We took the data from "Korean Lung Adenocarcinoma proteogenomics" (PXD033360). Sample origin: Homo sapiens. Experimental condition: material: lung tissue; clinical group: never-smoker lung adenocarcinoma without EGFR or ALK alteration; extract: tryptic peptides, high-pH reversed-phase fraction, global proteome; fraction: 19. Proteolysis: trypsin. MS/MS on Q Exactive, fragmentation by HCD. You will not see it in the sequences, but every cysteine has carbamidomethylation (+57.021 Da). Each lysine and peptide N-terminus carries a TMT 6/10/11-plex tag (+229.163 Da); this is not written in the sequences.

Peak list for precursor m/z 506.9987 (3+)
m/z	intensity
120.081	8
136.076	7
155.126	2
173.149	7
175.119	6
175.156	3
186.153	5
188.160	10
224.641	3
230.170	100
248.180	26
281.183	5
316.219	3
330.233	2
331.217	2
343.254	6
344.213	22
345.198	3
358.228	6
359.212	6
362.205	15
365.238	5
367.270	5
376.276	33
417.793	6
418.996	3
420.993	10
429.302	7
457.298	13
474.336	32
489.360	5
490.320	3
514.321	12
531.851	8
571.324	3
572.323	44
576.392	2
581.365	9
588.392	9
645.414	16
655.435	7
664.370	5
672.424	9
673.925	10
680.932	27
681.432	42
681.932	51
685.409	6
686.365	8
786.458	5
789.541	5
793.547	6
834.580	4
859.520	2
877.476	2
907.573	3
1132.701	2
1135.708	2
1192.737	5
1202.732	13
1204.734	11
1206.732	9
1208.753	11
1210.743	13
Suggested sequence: NLDITKK
Assignment confidence: very strong, 99%
Molecular formula: C60[13C]12H126N13[15N]3O18
Error: -0.5 ppm
Matched intensity: 40%
Bond coverage: 6 of 6
From protein: Rho guanine nucleotide exchange factor 1 (ARHGEF1, Q92888)
Residues: 640-646
Species: Homo sapiens
Precursor neutral mass: 1517.974 Da
Order not shown by the fragments: none
Peak assignments: whole tag (230.17) | a1 (316.22) | b1 (344.21) | y2++ (367.27) | y1 (376.28) | y3++ (417.79) | a2 (429.30) | b2 (457.30) | y4++ (474.34) | y5++ (531.85) | b3 (572.32) | y6++ (588.39) | b4 (685.41) | b5 (786.46) | y3 (834.58)